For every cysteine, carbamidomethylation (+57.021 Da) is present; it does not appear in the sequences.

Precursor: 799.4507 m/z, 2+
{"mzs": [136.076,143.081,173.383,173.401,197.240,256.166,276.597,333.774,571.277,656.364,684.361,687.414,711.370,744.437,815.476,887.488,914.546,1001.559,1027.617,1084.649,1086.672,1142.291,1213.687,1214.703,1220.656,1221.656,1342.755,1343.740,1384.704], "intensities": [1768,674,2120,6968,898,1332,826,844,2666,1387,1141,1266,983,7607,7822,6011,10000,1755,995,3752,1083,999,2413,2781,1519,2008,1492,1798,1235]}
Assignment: AAIEEGIVAGGGTALLR (99%)
Modified residues: none
Elemental formula: C69H120N20O23
Monoisotopic mass: 1596.8835 Da
Intensity explained: 56%
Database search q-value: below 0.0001
Protein: Chaperonin GroEL (groEL2, A0A0D8FX83)
Position in protein: 403-419
Organism: Ferrimicrobium acidiphilum
Peak identities:
* 143.08 = b2
* 256.17 = b3
* 571.28 = b6
* 656.36 = a7
* 684.36 = b7
* 687.41 = y7
* 744.44 = y8
* 815.48 = y9
* 914.55 = y10
* 1027.62 = y11
* 1084.65 = y12
* 1213.69 = y13
* 1342.76 = y14

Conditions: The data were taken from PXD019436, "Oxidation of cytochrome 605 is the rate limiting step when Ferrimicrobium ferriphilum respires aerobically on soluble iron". In terms of species, the sample is from Ferrimicrobium acidiphilum DSM 19497. Protease for the digest: trypsin. The peptide ions were fragmented by HCD; the mass spectrometer was Orbitrap Fusion.